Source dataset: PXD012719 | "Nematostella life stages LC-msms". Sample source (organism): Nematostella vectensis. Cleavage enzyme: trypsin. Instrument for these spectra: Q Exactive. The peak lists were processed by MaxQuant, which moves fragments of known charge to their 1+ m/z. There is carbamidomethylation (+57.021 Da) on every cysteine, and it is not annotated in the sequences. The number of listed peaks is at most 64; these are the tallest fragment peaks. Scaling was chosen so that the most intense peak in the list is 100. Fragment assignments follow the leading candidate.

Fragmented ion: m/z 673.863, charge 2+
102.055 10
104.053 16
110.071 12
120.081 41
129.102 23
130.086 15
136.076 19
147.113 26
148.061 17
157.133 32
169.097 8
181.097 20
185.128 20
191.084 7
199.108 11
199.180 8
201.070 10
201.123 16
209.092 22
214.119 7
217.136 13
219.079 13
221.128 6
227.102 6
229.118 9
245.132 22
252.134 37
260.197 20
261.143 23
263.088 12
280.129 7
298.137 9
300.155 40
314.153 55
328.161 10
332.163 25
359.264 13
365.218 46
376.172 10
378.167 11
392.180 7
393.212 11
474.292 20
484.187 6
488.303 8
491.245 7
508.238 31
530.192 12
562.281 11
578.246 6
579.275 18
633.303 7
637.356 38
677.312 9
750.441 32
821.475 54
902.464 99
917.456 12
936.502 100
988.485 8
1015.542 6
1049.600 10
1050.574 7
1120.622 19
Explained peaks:
- a_1, 102.055
- y_1-H2O, 129.102
- y_1-NH3, 130.086
- immonium Y, 136.076
- y_1, 147.113
- a_2, 199.108
- b_2-H2O, 209.092
- b_2, 227.102
- y_2, 260.197
- b_3-H2O, 280.129
- b_3, 298.137
- ALD internal, 300.155
- y_3, 359.264
- YDV internal, 378.167
- LYD internal, 392.180
- b_4-H2O, 393.212
- y_4, 474.292
- b_5-H2O, 508.238
- b_6-H2O, 579.275
- y_5, 637.356
- y_6, 750.441
- y_7, 821.475
- y_8, 936.502
- y_10, 1120.622
What it could be:
1. EPALDALYDVIK	99%
PTMs: none | Elemental formula: C62H99N13O20 | Share of listed intensity explained: 44% | Bonds covered: 10 of 11 | Source protein: Eukaryotic translation initiation factor 3 subunit A (v1g190699, A7SK48) | Position in protein: 25-36 | Species: Nematostella vectensis